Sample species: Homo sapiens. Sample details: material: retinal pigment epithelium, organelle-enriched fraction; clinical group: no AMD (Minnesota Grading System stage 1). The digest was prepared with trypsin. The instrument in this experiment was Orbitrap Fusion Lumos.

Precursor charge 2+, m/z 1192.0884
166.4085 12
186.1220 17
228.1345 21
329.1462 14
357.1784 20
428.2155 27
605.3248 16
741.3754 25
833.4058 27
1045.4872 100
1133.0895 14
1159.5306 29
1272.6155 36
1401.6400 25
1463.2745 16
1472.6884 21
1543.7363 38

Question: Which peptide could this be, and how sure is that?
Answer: VQEAIAEVAAELNPDGSAQQQSK (very high, 99%)

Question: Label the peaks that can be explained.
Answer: b2 (228.1345); QEA internal (329.1462); b3 (357.1784); b4 (428.2155); b7 (741.3754); y8 (833.4058); y10 (1045.4872); y11 (1159.5306); y12 (1272.6155); y13 (1401.6400); y14 (1472.6884); y15 (1543.7363)

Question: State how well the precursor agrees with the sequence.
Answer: We calculate m/z 1192.0904, so the error is -1.7 ppm.

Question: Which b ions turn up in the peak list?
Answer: b2, b3, b4 and b7.

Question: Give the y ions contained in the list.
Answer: y8, y10, y11, y12, y13, y14 and y15.